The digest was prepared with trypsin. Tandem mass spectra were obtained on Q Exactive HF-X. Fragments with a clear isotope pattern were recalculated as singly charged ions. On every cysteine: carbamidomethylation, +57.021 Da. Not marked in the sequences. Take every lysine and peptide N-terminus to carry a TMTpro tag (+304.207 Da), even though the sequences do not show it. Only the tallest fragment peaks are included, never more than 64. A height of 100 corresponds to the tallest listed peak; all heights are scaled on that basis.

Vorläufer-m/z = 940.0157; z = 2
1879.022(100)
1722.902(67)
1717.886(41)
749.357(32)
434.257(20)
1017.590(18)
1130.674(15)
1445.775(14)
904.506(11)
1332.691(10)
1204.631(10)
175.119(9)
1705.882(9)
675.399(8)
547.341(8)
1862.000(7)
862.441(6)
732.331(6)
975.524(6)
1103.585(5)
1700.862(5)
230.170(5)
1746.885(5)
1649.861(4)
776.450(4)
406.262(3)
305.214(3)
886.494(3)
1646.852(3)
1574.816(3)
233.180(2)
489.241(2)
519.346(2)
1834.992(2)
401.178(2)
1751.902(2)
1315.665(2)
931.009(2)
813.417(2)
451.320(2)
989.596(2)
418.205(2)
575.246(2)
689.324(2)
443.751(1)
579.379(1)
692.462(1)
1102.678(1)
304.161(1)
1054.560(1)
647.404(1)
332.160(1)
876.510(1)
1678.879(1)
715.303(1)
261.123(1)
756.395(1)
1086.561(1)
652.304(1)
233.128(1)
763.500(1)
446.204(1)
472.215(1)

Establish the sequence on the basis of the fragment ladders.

The precursor at m/z 940.0157, charge 2+, has a neutral mass of 1878.017 Da.

y ladder, starting at 19.018 for water plus a proton, read from the C-terminus:
y1 175.119: +156.101 = R
y2 304.161: +129.042 = E
y3 418.205: +114.044 = N
y4 489.241: +71.036 = A
y5 652.304: +163.063 = Y
y6 749.357: +97.053 = P
y7 862.441: +113.084 = L/I
y8 975.524: +113.083 = L/I
y9 1103.585: +128.061 = Q
y10 1204.631: +101.046 = T
y11 1332.691: +128.060 = Q
y12 1445.775: +113.084 = L/I
Step from the last y ion to MH+: 433.25 = E with the terminal +304.21

b-ion series, N-terminus onward, starting at 1.007 (a proton):
b1 434.257: +433.250 = E with the terminal +304.21
b2 547.341: +113.084 = L/I
b3 675.399: +128.058 = Q
b4 776.450: +101.051 = T
b5 904.506: +128.056 = Q
b6 1017.590: +113.084 = L/I
b7 1130.674: +113.084 = L/I

matched_peptide = EIQTQLIPYANER; calculated_mass = 1878.017 Da. Telling L from I takes more than these masses.

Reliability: near certain
Fragment annotation: y1 175.12; int PY-CO 233.13; int PY 261.12; y2 304.16; intact tag 305.21; int PYA 332.16; y3-NH3 401.18; a1 406.26; y3 418.21; b1 434.26; int PYAN 446.20; y4-NH3 472.22; y4 489.24; a2 519.35; b2 547.34; int PYANE 575.25; a3 647.40; y5 652.30; b3 675.40; y6-NH3 732.33; y6 749.36; b4 776.45; y7 862.44; a5 876.51; b5-H2O 886.49; b5 904.51; precursor-H2O 2+ 931.01; y8 975.52; a6 989.60; b6 1017.59; y9-NH3 1086.56; a7 1102.68; y9 1103.59; b7 1130.67; y10 1204.63; y11-NH3 1315.67; y11 1332.69; y12 1445.78; precursor 1879.02